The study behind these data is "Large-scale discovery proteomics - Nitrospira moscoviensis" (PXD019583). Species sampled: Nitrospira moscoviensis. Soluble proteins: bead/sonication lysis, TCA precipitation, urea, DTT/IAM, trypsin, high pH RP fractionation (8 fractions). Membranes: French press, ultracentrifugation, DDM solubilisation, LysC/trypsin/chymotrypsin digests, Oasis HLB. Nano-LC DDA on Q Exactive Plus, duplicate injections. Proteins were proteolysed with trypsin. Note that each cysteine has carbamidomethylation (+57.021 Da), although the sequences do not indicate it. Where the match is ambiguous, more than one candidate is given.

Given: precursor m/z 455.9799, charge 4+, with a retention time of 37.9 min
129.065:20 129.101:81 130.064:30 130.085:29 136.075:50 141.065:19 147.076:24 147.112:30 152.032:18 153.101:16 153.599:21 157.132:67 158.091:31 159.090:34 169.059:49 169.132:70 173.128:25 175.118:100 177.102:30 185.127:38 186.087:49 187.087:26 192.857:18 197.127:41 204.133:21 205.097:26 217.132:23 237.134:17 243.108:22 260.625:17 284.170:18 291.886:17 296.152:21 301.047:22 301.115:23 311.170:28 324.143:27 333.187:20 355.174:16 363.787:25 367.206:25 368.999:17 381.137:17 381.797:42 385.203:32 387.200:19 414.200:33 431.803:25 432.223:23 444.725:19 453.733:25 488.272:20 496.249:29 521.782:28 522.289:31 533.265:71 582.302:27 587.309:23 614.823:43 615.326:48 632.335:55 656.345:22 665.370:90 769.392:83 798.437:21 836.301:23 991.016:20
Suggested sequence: LANDPFTGVHHVTAADR (0.99)
Modifications: none | Chemical formula: C79H121N25O25 | Calculated monoisotopic mass: 1819.8965 Da | Precursor error: -3.3 ppm | Backbone bonds with an ion: 9 of 16 | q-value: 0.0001 | Protein match: Putative Small-conductance mechanosensitive channel MscS (NITMOv2_2519, A0A0K2GEC1) | Taxon: Nitrospira moscoviensis
Matched peaks: a2 (157.132), y1-NH3 (158.091), y1 (175.118), b2 (185.127), AND internal (301.115), y7^2 (385.203), b4 (414.200), y4 (432.223), y8-H2O^2 (444.725), y8^2 (453.733), y5 (533.265), y11^2 (582.302), y6 (632.335), y7 (769.392)